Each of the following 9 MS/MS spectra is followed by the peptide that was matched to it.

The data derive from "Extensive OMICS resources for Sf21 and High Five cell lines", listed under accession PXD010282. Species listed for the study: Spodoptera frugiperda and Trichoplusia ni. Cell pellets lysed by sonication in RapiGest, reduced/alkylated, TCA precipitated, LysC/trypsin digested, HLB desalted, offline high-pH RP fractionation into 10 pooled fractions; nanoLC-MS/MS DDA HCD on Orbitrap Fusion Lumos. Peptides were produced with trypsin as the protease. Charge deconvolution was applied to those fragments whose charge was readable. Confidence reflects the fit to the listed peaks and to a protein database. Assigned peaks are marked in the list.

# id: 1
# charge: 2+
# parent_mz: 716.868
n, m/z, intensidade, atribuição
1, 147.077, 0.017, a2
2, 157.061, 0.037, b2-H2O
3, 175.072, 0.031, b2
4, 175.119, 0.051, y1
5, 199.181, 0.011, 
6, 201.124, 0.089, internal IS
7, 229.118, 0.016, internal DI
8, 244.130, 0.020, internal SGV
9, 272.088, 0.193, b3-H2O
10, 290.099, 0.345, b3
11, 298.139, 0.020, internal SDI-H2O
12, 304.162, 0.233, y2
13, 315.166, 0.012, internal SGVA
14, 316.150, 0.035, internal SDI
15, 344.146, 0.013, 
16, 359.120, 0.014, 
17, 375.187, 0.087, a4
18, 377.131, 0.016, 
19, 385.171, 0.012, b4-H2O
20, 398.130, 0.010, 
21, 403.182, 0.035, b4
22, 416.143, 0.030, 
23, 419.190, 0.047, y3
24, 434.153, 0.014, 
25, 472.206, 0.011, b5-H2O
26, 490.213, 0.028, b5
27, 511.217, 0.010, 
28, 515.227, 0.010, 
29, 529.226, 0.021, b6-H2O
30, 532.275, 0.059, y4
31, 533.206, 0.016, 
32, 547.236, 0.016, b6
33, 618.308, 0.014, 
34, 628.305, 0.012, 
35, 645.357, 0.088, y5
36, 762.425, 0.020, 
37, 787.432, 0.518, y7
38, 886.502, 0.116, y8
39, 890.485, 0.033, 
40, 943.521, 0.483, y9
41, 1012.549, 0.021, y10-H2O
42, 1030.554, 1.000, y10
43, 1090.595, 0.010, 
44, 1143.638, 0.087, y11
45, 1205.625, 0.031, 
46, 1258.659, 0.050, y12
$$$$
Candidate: SSDISGVAALLDER 0.99

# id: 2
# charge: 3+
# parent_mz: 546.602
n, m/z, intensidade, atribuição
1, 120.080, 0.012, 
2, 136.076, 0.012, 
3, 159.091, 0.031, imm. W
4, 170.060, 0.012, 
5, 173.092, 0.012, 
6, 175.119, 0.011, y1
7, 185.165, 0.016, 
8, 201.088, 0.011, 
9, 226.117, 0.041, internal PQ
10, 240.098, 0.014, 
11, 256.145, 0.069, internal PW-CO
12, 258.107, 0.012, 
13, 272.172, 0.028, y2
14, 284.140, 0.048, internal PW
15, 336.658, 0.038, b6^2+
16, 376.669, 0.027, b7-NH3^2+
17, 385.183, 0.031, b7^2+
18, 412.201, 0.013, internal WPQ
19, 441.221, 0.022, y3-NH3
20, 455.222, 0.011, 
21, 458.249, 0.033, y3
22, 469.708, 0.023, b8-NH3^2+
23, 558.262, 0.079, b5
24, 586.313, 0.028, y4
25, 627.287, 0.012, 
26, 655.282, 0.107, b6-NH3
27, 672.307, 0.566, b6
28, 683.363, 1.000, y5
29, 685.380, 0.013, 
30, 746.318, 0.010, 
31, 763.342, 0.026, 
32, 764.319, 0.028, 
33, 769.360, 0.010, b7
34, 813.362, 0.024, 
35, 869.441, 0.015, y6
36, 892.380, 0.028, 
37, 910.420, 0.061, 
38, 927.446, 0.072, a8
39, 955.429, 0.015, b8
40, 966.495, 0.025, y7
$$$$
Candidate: TRGQDNPWPQWPR 0.99

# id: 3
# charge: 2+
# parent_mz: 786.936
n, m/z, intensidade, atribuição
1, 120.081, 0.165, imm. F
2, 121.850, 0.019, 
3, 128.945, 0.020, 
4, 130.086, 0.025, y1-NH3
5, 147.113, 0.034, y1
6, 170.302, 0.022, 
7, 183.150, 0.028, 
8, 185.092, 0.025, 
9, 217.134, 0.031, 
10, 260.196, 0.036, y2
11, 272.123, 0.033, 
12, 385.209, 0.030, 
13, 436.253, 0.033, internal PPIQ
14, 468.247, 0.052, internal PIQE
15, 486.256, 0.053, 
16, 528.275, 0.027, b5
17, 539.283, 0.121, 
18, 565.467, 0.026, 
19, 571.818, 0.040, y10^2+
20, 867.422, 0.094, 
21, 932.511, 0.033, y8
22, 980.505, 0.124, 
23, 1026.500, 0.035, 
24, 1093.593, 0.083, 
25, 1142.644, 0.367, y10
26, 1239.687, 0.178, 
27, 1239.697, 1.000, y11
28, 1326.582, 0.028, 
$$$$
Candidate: VSFPPIQENSTLIK 0.90

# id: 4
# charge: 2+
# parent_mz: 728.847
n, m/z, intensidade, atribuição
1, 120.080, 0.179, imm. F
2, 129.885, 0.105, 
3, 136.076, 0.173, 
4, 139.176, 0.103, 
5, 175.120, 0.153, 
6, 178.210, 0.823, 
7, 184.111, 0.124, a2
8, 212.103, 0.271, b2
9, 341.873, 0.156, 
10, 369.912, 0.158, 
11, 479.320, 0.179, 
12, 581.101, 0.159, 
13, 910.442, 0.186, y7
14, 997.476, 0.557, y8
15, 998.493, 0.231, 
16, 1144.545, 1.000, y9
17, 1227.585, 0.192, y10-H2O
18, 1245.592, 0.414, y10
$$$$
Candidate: NPTFSTLC(+57.02)QNFK 0.90

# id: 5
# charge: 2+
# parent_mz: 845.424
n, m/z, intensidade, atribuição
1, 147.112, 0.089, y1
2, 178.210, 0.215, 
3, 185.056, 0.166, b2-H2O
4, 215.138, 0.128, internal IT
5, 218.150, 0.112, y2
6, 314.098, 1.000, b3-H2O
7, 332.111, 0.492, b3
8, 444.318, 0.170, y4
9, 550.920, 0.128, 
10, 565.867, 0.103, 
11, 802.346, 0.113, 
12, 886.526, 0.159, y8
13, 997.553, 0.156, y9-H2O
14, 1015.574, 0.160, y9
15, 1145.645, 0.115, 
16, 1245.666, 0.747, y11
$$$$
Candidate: DSEITEEDIDVILAK 0.99

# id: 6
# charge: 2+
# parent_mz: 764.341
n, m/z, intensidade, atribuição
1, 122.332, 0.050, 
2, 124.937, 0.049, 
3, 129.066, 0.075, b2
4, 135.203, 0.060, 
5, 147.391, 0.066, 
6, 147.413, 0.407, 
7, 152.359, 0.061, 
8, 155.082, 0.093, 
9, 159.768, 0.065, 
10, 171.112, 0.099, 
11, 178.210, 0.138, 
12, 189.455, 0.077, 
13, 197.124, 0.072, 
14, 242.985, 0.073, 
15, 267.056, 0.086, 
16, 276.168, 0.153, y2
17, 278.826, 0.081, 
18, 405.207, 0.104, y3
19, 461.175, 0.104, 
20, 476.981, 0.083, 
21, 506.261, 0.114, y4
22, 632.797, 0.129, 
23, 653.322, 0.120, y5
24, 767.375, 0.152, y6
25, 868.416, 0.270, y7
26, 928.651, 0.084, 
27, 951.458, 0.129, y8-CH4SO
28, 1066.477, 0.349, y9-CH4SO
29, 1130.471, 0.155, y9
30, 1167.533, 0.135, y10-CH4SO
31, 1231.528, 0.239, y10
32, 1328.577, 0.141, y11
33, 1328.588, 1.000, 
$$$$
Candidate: GAAPTDM(+15.99)TNFTETR 0.99

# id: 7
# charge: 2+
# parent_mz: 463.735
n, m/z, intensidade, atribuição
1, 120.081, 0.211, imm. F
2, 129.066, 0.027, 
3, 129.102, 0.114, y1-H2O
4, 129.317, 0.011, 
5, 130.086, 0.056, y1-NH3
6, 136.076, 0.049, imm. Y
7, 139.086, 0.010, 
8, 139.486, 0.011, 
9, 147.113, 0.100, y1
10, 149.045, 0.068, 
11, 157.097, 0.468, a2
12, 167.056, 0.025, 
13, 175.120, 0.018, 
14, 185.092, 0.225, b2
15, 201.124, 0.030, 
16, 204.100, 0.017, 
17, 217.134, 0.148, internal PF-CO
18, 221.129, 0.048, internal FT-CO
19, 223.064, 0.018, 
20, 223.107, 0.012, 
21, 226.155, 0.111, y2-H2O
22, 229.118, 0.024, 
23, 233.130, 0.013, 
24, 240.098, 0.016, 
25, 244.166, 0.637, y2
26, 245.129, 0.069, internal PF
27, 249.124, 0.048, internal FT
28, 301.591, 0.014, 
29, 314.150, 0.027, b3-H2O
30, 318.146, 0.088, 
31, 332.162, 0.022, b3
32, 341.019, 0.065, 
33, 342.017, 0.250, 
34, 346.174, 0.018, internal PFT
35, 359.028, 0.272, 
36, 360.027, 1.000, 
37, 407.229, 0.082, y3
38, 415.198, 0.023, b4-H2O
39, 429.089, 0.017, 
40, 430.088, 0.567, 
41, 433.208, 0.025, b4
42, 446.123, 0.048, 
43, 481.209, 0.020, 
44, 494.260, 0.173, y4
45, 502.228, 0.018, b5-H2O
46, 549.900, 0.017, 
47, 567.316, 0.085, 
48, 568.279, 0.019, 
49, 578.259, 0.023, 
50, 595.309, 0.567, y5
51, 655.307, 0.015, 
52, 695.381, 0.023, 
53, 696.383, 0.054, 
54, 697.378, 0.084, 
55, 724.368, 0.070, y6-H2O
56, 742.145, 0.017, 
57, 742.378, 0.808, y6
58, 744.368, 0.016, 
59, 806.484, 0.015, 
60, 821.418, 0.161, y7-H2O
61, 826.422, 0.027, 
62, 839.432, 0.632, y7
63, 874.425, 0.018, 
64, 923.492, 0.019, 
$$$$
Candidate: SPFTSYPK 0.99

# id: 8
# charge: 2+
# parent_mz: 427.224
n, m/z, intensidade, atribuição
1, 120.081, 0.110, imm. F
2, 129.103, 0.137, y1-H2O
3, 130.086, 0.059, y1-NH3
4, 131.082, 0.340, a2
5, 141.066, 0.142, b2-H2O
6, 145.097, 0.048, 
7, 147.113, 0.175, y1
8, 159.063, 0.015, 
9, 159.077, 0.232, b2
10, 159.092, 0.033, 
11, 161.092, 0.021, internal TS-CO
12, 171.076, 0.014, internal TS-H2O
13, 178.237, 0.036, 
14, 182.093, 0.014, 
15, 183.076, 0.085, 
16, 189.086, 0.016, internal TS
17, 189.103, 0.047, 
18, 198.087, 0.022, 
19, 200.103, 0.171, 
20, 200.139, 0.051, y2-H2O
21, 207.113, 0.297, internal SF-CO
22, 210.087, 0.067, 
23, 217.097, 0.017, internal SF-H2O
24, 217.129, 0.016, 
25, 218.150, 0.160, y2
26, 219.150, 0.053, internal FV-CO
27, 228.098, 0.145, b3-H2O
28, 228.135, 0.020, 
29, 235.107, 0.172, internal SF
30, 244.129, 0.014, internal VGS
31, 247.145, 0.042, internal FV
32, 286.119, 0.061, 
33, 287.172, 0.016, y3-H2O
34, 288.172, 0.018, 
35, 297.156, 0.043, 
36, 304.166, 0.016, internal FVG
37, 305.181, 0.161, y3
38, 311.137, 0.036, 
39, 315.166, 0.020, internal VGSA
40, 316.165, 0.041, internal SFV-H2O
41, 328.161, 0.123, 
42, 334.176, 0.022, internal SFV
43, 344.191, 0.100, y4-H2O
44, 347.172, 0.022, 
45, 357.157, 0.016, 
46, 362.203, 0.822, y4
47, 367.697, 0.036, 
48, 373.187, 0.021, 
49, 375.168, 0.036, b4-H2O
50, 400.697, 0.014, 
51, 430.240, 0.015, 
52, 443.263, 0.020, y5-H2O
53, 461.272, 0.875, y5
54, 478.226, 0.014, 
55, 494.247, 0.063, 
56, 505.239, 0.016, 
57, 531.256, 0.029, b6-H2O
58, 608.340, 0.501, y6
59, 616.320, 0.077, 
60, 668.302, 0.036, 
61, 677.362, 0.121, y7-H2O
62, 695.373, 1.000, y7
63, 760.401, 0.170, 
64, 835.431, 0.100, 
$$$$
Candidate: GTSFVGSAK 0.99

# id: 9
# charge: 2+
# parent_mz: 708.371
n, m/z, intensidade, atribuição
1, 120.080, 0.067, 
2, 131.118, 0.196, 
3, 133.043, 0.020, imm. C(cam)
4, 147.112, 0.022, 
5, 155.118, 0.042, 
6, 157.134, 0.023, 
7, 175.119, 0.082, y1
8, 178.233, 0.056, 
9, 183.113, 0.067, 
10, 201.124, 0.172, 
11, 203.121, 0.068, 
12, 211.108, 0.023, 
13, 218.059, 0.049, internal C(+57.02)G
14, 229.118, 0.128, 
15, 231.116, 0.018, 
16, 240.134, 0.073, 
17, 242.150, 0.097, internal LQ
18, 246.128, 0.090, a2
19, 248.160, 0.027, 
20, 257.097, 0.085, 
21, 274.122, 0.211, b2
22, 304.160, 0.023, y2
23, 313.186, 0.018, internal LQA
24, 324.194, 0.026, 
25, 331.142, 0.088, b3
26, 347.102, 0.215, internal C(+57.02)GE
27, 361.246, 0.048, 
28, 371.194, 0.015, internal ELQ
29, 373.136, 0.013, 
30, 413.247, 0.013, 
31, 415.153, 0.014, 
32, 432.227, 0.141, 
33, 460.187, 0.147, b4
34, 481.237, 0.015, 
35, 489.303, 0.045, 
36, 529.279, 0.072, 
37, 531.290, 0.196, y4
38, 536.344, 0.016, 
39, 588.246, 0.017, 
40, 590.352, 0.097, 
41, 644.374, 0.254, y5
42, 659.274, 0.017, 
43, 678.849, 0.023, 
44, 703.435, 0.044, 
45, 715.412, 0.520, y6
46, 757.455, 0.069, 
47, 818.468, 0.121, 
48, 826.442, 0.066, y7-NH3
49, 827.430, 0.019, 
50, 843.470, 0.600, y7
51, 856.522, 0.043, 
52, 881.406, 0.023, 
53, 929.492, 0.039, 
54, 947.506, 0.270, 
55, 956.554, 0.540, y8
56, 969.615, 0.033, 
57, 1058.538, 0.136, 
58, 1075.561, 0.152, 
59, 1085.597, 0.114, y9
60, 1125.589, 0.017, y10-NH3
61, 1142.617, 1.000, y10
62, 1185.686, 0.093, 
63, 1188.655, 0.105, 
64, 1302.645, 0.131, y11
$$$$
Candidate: LC(+57.02)GELQALVQER 0.99